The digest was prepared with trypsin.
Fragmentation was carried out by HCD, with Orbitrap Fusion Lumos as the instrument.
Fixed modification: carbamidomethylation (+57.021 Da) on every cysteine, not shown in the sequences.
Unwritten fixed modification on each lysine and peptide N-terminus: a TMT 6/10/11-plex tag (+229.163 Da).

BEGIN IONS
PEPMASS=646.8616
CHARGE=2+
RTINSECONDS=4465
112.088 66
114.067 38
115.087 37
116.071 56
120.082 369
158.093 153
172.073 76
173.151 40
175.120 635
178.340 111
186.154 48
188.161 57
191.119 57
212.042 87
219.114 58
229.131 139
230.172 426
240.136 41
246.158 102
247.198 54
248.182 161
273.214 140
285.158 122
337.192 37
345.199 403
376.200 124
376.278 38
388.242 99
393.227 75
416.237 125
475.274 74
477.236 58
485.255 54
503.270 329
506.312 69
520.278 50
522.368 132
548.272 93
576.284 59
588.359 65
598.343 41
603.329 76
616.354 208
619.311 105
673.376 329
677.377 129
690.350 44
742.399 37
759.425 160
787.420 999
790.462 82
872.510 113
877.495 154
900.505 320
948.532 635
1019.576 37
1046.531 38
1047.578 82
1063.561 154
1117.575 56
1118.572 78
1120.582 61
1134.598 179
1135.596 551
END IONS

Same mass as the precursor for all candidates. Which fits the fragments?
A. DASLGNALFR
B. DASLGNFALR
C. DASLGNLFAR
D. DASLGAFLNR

C. The matched b and y ions number 12 for A, 12 for B, 16 for C and 10 for D.

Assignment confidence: 0.99
What each peak is:
112.09  imm R-NH3
120.08  imm F
158.09  y1-NH3
172.07  int. GN
175.12  y1
191.12  int. FA-CO
219.11  int. FA
229.13  y2-NH3
230.17  intact tag
246.16  y2
285.16  int. LGN
345.20  b1
376.20  y3-NH3
388.24  a2
393.23  y3
416.24  b2
475.27  a3
485.26  b3-H2O
503.27  b3
506.31  y4
588.36  a4
598.34  b4-H2O
603.33  y5-NH3
616.35  b4
673.38  b5
677.38  y6
759.43  a6
787.42  b6
790.46  y7
872.51  a7
877.50  y8
900.51  b7
948.53  y9
1019.58  a8
1047.58  b8